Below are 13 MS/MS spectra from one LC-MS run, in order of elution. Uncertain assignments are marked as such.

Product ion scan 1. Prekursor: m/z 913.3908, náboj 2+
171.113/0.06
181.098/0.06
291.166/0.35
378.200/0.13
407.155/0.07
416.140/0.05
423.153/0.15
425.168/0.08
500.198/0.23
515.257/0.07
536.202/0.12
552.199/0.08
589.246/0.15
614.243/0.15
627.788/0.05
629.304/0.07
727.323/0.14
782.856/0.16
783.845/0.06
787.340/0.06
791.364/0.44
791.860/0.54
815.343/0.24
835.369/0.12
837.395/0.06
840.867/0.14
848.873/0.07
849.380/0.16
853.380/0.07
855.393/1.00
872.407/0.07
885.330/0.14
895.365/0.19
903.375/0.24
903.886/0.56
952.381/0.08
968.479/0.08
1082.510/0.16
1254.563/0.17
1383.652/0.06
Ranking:
#1 Q[Deamidated]DPTEGDNLPENHSGSK, 0.85
#2 QDPTEGDNLPENHSGSK isolated at M+1, 0.05
Deamidation and a 13C precursor both add about 1 Da.
Fragment assignments (best match):
291.166  y3
378.200  y4
515.257  y5
629.304  y6
855.393  y8
968.479  y9
1254.563  y12
627.788  y12 2+
791.364  y15 2+
848.873  y16 2+
425.168  b4-H2O
416.140  internal EGDN
500.198  internal PTEGD
614.243  internal PTEGDN
791.860  y15 2+ isotope

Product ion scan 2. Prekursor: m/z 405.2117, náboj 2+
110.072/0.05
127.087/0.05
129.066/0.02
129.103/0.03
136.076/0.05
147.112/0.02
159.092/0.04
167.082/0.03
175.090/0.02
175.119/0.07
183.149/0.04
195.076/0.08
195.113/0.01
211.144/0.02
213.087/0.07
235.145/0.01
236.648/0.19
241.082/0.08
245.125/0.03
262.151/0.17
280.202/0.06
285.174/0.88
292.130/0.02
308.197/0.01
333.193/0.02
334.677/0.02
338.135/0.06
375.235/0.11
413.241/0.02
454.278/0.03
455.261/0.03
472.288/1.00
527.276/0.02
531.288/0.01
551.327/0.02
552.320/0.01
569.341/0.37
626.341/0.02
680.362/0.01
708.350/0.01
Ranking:
#1 [Gln->pyro-Glu]-QEPPISR, 0.99
Fragment assignments:
175.119  y1
262.151  y2
375.235  y3
472.288  y4
236.648  y4 2+
569.341  y5
285.174  y5 2+
241.082  b2
338.135  b3
245.125  y2-NH3
454.278  y4-H2O
455.261  y4-NH3
551.327  y5-H2O
552.320  y5-NH3
213.087  a2
183.149  internal PI-CO
195.113  internal PP
211.144  internal PI
308.197  internal PPI

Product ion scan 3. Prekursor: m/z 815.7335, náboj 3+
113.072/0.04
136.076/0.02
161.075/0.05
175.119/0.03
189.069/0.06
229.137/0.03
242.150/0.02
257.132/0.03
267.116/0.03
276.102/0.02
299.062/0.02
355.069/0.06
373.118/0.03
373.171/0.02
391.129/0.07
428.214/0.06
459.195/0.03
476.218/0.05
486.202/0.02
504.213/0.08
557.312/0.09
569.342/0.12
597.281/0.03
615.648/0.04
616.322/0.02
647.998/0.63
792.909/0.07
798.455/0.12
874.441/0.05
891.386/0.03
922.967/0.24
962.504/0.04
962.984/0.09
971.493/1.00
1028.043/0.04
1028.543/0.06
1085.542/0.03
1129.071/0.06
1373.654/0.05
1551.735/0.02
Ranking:
#1 GMSDLPPYGSGSSVQRQEPPISR, 0.90
Fragment assignments:
175.119  y1
569.342  y5
792.909  y15 2+
874.441  y16 2+
922.967  y17 2+
971.493  y18 2+
1028.043  y19 2+
1085.542  y20 2+
1129.071  y21 2+
189.069  b2
276.102  b3
391.129  b4
504.213  b5
962.984  y18-NH3 2+
373.118  b4-H2O
486.202  b5-H2O
161.075  a2
476.218  a5
136.076  imm Y
1028.543  y19 2+ isotope

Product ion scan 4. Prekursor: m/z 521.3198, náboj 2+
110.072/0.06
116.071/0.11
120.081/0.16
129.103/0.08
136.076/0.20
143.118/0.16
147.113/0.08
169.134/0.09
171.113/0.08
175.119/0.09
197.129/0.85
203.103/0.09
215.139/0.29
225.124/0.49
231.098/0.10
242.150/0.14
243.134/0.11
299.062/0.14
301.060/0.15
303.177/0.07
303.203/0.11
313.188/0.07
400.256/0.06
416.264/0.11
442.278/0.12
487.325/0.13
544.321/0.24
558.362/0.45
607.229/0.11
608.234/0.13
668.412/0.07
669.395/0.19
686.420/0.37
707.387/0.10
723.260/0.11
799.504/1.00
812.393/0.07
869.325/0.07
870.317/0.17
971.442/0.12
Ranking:
#1 [Acetyl]-TVLQAALGVK, 0.99
Fragment assignments:
147.113  y1
303.203  y3
487.325  y5
558.362  y6
686.420  y7
799.504  y8
400.256  y8 2+
243.134  b2
129.103  y1-H2O
669.395  y7-NH3
225.124  b2-H2O
116.071  a1
215.139  a2
143.118  internal LG-CO
171.113  internal LG
242.150  internal LQ
313.188  internal LQA

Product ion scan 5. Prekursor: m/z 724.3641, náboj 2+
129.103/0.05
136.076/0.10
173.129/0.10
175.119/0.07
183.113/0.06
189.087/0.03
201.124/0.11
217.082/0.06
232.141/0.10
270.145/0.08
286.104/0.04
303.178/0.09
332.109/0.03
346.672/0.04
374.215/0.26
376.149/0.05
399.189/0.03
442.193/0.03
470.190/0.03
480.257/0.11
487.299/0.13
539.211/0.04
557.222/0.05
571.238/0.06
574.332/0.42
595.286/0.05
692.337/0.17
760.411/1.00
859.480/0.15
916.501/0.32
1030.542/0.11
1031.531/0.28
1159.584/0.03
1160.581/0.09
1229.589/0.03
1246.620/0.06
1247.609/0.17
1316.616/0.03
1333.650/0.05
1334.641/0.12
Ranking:
#1 ISSEN[Deamidated]GVWSIAAGR, 0.99
Fragment assignments:
175.119  y1
232.141  y2
303.178  y3
374.215  y4
487.299  y5
574.332  y6
760.411  y7
859.480  y8
916.501  y9
1031.531  y10
1160.581  y11
1247.609  y12
1334.641  y13
201.124  b2
1229.589  y12-H2O
1316.616  y13-H2O
183.113  b2-H2O
270.145  b3-H2O
399.189  b4-H2O
571.238  b6-H2O
173.129  a2
189.087  internal SE-CO
217.082  internal SE
332.109  internal SEN[Deamidated]

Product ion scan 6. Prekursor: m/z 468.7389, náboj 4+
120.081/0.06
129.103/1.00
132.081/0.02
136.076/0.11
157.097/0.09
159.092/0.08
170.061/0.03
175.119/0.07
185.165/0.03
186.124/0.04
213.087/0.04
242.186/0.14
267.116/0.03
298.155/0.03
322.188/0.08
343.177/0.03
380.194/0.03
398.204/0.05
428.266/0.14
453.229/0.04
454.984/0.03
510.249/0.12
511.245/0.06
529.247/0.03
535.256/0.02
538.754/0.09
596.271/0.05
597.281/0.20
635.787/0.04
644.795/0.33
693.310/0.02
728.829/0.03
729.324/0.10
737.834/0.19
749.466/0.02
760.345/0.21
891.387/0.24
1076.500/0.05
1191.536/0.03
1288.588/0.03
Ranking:
#1 GVLKWPDGKMYSGMFR, 0.99
Fragment assignments:
175.119  y1
322.188  y2
453.229  y3
510.249  y4
597.281  y5
760.345  y6
891.387  y7
1076.500  y9
538.754  y9 2+
1191.536  y10
596.271  y10 2+
1288.588  y11
644.795  y11 2+
737.834  y12 2+
157.097  b2
635.787  y11-H2O 2+
728.829  y12-H2O 2+
729.324  y12-NH3 2+
129.103  a2
242.186  a3
186.124  internal GK
213.087  internal PD
398.204  internal PDGK
428.266  internal LKW
529.247  internal PDGKM
120.081  imm F
136.076  imm Y
159.092  imm W

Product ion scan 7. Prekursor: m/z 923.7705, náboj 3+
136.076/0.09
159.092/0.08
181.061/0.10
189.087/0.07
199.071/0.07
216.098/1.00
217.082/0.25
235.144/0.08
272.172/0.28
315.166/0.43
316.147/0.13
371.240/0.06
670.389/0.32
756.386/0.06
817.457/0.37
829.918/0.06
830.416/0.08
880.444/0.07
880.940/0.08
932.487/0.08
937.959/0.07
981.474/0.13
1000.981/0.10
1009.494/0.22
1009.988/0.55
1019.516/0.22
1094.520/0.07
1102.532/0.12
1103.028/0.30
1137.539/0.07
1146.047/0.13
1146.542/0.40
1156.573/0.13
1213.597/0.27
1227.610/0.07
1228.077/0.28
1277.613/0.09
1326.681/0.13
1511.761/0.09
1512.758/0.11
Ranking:
#1 SQVYSWGSN[Deamidated]TFGQLGHSDFPTTVPR, 0.99
Fragment assignments:
272.172  y2
371.240  y3
670.389  y6
817.457  y7
932.487  y8
1019.516  y9
1156.573  y10
1213.597  y11
1326.681  y12
1511.761  y14
756.386  y14 2+
829.918  y15 2+
880.444  y16 2+
937.959  y17 2+
981.474  y18 2+
1009.988  y19 2+
1103.028  y20 2+
1146.542  y21 2+
1228.077  y22 2+
1277.613  y23 2+
216.098  b2
315.166  b3
1000.981  y19-H2O 2+
1137.539  y21-H2O 2+
199.071  b2-NH3
189.087  internal N[Deamidated]T-CO
217.082  internal N[Deamidated]T
136.076  imm Y
159.092  imm W
830.416  y15 2+ isotope
880.940  y16 2+ isotope
1512.758  y14 isotope

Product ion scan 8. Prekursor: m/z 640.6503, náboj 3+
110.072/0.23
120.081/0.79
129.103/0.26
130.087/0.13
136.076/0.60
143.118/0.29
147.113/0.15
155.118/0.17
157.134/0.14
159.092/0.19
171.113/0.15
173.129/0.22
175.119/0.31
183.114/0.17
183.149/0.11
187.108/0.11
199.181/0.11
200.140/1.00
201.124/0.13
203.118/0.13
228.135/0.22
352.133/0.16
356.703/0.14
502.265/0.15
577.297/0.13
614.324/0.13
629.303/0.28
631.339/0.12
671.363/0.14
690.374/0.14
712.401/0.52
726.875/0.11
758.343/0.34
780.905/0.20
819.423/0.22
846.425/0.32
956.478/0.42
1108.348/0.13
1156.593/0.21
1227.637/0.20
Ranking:
#1 NIMGYIASLHELATTER isolated at M+1, 0.85
#2 N[Deamidated]IMGYIASLHELATTER, 0.05
Deamidation and a 13C precursor both add about 1 Da.
Fragment assignments (best match):
175.119  y1
577.297  y5
690.374  y6
819.423  y7
956.478  y8
1156.593  y10
1227.637  y11
614.324  y11 2+
780.905  y14 2+
846.425  y15 2+
228.135  b2
200.140  a2
173.129  internal SL-CO
183.114  internal SL-H2O
201.124  internal SL
352.133  internal MGY
110.072  imm H
136.076  imm Y

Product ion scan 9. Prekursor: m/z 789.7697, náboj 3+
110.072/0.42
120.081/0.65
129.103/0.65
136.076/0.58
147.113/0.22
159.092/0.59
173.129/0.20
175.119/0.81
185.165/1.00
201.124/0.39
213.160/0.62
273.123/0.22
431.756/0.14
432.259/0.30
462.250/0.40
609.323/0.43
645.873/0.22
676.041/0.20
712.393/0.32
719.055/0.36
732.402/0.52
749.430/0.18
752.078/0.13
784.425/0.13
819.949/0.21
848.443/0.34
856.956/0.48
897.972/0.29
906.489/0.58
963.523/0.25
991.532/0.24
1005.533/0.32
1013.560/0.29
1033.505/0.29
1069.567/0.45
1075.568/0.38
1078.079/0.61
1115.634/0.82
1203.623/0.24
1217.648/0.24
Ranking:
#1 LVETLVAVYRMTYVGVGANRR, 0.90
Fragment assignments:
175.119  y1
856.956  y15 2+
906.489  y16 2+
1013.560  y18 2+
676.041  y18 3+
1078.079  y19 2+
719.055  y19 3+
752.078  y20 3+
213.160  b2
819.949  b14 2+
712.393  y7-NH3
1075.568  y10-NH3
848.443  y15-NH3 2+
897.972  y16-NH3 2+
1069.567  y19-NH3 2+
185.165  a2
136.076  imm Y

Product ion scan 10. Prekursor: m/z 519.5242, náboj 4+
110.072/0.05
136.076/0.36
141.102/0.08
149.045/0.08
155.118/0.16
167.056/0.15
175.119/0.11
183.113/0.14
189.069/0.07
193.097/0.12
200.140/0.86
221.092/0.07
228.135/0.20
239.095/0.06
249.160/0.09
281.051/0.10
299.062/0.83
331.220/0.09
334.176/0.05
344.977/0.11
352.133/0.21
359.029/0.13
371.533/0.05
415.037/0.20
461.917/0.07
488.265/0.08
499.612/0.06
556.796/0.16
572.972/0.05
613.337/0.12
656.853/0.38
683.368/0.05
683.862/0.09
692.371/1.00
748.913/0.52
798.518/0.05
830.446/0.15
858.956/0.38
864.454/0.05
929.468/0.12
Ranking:
#1 NIMGYIASLHELATTERR, 0.99
Fragment assignments:
175.119  y1
331.220  y2
488.265  y8 2+
556.796  y9 2+
371.533  y9 3+
613.337  y10 2+
656.853  y11 2+
692.371  y12 2+
461.917  y12 3+
748.913  y13 2+
499.612  y13 3+
830.446  y14 2+
858.956  y15 2+
572.972  y15 3+
228.135  b2
683.368  y12-H2O 2+
683.862  y12-NH3 2+
200.140  a2
189.069  internal MG
193.097  internal GY-CO
221.092  internal GY
334.176  internal GYI
352.133  internal MGY
110.072  imm H
136.076  imm Y

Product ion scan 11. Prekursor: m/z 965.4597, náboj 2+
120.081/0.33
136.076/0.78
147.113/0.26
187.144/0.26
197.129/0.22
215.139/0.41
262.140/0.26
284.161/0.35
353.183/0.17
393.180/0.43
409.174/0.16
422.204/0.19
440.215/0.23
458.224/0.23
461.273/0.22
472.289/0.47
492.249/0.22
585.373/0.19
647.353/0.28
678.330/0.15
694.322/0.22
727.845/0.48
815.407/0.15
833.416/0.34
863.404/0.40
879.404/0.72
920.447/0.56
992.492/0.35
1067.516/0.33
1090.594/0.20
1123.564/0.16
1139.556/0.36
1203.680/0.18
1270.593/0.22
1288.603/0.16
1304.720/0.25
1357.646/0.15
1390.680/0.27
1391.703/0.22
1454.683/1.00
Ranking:
#1 LTSSSPSM[Oxidation]FIGQWVMDK, 0.55
#2 LTSSSPSMFIGQWVM[Oxidation]DK, 0.40
The fragments leave the site open.
Fragment assignments (best match):
147.113  y1
262.140  y2
393.180  y3
492.249  y4
678.330  y5
863.404  y7
1123.564  y9
1270.593  y10
1454.683  y12
727.845  y12 2+
215.139  b2
1067.516  b10
1390.680  y12-CH4SO
197.129  b2-H2O
284.161  b3-H2O
458.224  b5-H2O
187.144  a2
120.081  imm F

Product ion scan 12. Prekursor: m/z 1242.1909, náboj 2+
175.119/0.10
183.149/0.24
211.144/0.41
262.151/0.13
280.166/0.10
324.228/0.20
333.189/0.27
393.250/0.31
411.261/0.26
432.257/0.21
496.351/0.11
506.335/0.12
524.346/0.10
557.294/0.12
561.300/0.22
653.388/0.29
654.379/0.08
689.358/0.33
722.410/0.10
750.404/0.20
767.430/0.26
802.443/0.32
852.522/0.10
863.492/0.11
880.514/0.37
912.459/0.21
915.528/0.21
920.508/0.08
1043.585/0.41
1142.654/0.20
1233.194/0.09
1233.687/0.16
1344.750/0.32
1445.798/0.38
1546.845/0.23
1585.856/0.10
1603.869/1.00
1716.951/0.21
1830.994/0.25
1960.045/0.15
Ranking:
#1 PLLSLENLGTTTTVQLLQEVASR, 0.99
Fragment assignments:
175.119  y1
262.151  y2
333.189  y3
432.257  y4
561.300  y5
689.358  y6
802.443  y7
915.528  y8
1043.585  y9
1142.654  y10
1344.750  y12
1445.798  y13
1546.845  y14
1603.869  y15
1716.951  y16
1830.994  y17
1960.045  y18
211.144  b2
324.228  b3
411.261  b4
524.346  b5
653.388  b6
767.430  b7
880.514  b8
1585.856  y15-H2O
393.250  b4-H2O
506.335  b5-H2O
750.404  b7-NH3
863.492  b8-NH3
920.508  b9-NH3
183.149  a2
496.351  a5
852.522  a8
1233.194  prec-H2O 2+
1233.687  prec-NH3 2+

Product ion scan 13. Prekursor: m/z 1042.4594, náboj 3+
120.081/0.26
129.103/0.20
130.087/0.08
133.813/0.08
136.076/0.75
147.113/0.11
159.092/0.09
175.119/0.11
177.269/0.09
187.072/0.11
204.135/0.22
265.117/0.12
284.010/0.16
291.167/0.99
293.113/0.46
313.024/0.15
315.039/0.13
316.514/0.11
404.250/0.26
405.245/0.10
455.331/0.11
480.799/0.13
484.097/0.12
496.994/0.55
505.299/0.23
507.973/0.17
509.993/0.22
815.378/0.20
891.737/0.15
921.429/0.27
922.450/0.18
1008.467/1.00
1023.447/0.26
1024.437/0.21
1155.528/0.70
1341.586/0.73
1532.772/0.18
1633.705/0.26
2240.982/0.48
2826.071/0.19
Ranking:
#1 MM[Oxidation]GNGVLLSEDDTIYEGEFSDDWTLSGK, 0.70
#2 M[Oxidation]MGNGVLLSEDDTIYEGEFSDDWTLSGK, 0.20
The fragments leave the site open.
Fragment assignments (best match):
147.113  y1
204.135  y2
291.167  y3
404.250  y4
505.299  y5
921.429  y8
1008.467  y9
1155.528  y10
1341.586  y12
1633.705  y14
129.103  y1-H2O
130.087  y1-NH3
815.378  b8-NH3
187.072  internal EG
265.117  internal YE-CO
293.113  internal YE
120.081  imm F
136.076  imm Y
159.092  imm W

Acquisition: Taxonomy: Homo sapiens. The proteins underwent trypsin digestion. Fragmented using HCD.